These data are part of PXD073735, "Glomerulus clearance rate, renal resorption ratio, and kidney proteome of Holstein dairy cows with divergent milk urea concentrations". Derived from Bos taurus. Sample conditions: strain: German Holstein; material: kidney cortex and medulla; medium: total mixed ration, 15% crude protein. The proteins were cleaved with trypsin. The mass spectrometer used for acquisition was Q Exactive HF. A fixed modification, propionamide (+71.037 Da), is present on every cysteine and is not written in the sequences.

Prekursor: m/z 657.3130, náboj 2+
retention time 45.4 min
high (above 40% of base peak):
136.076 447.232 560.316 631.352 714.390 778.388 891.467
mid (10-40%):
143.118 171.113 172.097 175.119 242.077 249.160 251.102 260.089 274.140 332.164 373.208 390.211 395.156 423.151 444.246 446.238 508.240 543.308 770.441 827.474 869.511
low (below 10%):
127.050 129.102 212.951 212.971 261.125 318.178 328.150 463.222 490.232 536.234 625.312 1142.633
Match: GSDYLM[Oxidation]ALGSQR, 0.99
Molecular formula: C54H88N16O20S; Theoretical neutral mass: 1312.6082 Da; Backbone bonds with an ion: 8 of 11
Peaks accounted for:
175.12 y(1) +R
390.21 y(3) +SQ
447.23 y(4) +G
560.32 y(5) +L
631.35 y(6) +A
778.39 y(7) +M[Oxidation]
891.47 y(8) +L
446.24 y(8)(2+)
260.09 b(3) +GSD
423.15 b(4) +Y
536.23 b(5) +L
714.39 y(7)-CH4SO
827.47 y(8)-CH4SO
127.05 b(2)-H2O
242.08 b(3)-H2O
395.16 a(4)
508.24 a(5)
625.31 precursor-CH4SO(2+)
143.12 internal LG-CO
171.11 internal LG
261.13 internal LM[Oxidation]
332.16 internal LM[Oxidation]A
136.08 imm(Y)